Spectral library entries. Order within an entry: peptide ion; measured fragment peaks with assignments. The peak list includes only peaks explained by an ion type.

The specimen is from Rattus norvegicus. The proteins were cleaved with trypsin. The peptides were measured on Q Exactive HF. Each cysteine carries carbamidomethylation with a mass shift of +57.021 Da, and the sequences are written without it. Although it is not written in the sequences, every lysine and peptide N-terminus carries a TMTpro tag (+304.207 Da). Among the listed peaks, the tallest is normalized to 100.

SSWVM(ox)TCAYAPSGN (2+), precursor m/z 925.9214
136.076 [9] imm(Y) / 141.102 [6] AP-CO internal / 157.097 [14] PS-CO internal / 169.097 [6] AP internal / 185.092 [30] PS internal / 190.082 [11] y2 / 224.103 [10] PSG-H2O internal / 242.114 [15] PSG internal
256.129 [4] APS internal / 277.114 [21] y3 / 305.215 [13] cleaved tag / 356.157 [8] y4-H2O / 357.141 [18] y4-NH3 / 374.167 [100] y4 / 392.247 [6] b1 / 445.204 [24] y5
479.279 [10] b2 / 637.363 [8] a3 / 665.358 [33] b3 / 736.432 [11] a4 / 764.427 [73] b4 / 847.465 [12] b5-CH4SO / 911.461 [49] b5 / 948.512 [6] b6-CH4SO
1012.510 [13] b6 / 1108.542 [8] b7-CH4SO / 1144.543 [4] a7 / 1172.539 [11] b7 / 1243.578 [26] b8 / 1342.643 [18] b9-CH4SO / 1378.645 [10] a9 / 1406.641 [18] b9
1413.679 [10] b10-CH4SO / 1477.679 [10] b10
P(correct): 99%

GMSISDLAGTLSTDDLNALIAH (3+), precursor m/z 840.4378
110.071 [4] imm(H) / 156.077 [14] y1 / 159.076 [2] GT internal / 201.123 [3] SI internal / 227.114 [11] y2 / 299.171 [3] LNA internal / 316.150 [2] ISD internal / 340.198 [7] y3
453.283 [4] y4 / 493.276 [7] b2 / 524.319 [3] y5 / 562.298 [10] b3-H2O / 580.309 [26] b3 / 638.362 [5] y6 / 665.398 [5] a4 / 675.382 [12] b4-H2O
693.393 [25] b4 / 751.442 [3] y7 / 762.414 [9] b5-H2O / 780.424 [11] b5 / 866.473 [3] y8 / 877.441 [11] b6-H2O / 895.451 [100] b6 / 980.543 [2] a7
981.498 [5] y9 / 1008.536 [28] b7 / 1079.573 [21] b8 / 1082.547 [7] y10 / 1136.594 [8] b9 / 1151.566 [2] y11-H2O / 1169.580 [14] y11 / 1219.631 [11] b10-H2O
1237.643 [4] b10 / 1282.664 [4] y12 / 1332.714 [2] b11-H2O / 1422.721 [2] y14-H2O / 1440.736 [4] y14 / 1978.962 [2] b17-NH3
P(correct): 99%

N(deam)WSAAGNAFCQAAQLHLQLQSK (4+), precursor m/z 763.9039
110.071 [89] imm(H) / 120.081 [91] imm(F) / 159.092 [13] imm(W) / 243.109 [17] AGN internal / 251.150 [16] LH internal / 289.097 [13] CQ internal / 305.215 [29] cleaved tag / 420.242 [51] b1
451.320 [76] y1 / 492.291 [11] QLHL internal / 538.352 [50] y2 / 579.352 [15] y7 2+ / 606.322 [24] b2 / 649.383 [11] y3-NH3 / 666.411 [38] y3 / 675.342 [39] b3-H2O
693.353 [41] b3 / 746.379 [32] b4-H2O / 779.495 [39] y4 / 835.426 [49] b5 / 864.458 [14] a6 / 890.534 [11] y5-NH3 / 892.448 [47] b6 / 907.554 [42] y5
1006.491 [30] b7 / 1020.639 [36] y6 / 1077.529 [100] b8 / 1157.698 [27] y7 / 1270.784 [14] y8 / 1469.874 [25] y10 / 1540.916 [22] y11 / 1651.953 [24] y12-NH3
1668.975 [11] y12 / 1829.004 [33] y13
P(correct): 99%

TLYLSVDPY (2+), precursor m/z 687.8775
136.076 [16] imm(Y) / 159.113 [5] SV-CO internal / 173.128 [1] LS-CO internal / 182.081 [5] y1 / 183.113 [2] LS-H2O internal / 185.092 [14] DP-CO internal / 187.108 [4] SV internal / 201.123 [2] LS internal
213.087 [8] DP internal / 215.103 [1] VD internal / 279.134 [100] y2 / 302.135 [4] SVD internal / 305.214 [5] cleaved tag / 376.150 [2] y3-H2O / 378.267 [2] a1 / 394.161 [11] y3
406.262 [18] b1 / 491.351 [3] a2 / 501.336 [3] b2-H2O / 519.346 [35] b2 / 654.414 [11] a3 / 664.399 [1] b3-H2O / 682.409 [65] b3 / 767.499 [5] a4
795.493 [30] b4 / 854.531 [3] a5 / 864.514 [27] b5-H2O / 882.525 [22] b5 / 953.599 [2] a6 / 963.583 [5] b6-H2O / 981.592 [2] b6 / 1078.610 [1] b7-H2O
1096.621 [23] b7
P(correct): 99%